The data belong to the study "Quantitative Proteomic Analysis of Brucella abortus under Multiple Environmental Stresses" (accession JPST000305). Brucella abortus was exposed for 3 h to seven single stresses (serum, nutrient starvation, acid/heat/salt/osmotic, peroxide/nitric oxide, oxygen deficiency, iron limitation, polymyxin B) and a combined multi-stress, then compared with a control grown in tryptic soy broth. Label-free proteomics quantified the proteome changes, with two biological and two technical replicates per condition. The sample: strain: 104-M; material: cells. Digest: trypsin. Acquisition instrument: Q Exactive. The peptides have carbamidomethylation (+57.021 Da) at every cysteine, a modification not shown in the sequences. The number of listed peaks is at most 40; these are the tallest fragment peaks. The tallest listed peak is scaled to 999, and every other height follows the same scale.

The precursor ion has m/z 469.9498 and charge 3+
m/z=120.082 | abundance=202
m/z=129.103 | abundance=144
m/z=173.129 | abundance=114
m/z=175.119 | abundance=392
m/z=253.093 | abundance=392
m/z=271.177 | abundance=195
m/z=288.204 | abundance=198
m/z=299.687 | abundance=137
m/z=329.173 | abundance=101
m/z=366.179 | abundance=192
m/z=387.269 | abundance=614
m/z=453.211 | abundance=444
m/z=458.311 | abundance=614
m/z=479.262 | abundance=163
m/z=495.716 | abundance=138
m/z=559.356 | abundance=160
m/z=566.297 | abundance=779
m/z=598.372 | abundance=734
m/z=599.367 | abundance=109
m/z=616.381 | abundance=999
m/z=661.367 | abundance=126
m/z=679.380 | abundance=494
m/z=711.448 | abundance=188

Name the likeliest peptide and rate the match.
TVHDLLLGTAVIR
P(correct): 0.99

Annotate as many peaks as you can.
a2 173.13; y1 175.12; internal HD 253.09; y2-17 271.18; y2 288.20; y6-18^2 299.69; internal HDL 366.18; y3 387.27; b4 453.21; y4 458.31; internal HDLL 479.26; y5 559.36; b5 566.30; y6-18 598.37; y6 616.38; b6-18 661.37; b6 679.38; y7-18 711.45

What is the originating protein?
RDD domain-containing protein (BruAb1_0773, Q57DZ3), residues 141 to 153.